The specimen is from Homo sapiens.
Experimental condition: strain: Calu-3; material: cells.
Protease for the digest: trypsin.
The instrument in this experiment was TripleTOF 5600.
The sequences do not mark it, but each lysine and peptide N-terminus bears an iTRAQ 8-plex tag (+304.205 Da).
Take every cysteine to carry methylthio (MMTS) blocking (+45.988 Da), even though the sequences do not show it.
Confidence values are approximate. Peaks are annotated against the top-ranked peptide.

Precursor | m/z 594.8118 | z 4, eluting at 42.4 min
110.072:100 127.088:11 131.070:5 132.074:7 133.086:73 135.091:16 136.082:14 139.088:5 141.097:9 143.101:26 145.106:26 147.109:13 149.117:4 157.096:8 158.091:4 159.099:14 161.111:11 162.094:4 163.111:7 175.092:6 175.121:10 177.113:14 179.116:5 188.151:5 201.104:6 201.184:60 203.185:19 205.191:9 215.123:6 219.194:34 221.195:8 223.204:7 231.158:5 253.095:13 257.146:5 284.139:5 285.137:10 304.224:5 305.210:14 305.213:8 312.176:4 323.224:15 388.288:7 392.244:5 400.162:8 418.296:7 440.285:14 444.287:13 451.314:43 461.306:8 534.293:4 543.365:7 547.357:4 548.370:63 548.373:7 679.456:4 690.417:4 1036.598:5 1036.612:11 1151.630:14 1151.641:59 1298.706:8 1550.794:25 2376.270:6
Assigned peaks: y1 (451.314), y2 (548.370), b1 (461.306), b1(2+) (231.158), b6 (1036.612), b7 (1151.641), b8 (1298.706), b10 (1550.794), b2-NH3 (543.365), b3-NH3 (690.417), a3 (679.456), internal DFH (400.162), imm H (110.072), cleaved tag (305.213)
Possible identities:
* RVFITDDFHDM(+15.99)MPK, uncertain, 55%
* RVFITDDFHDMM(+15.99)PK, uncertain, 40%
Protein's organism: Homo sapiens
Observed mass: 2375.218 Da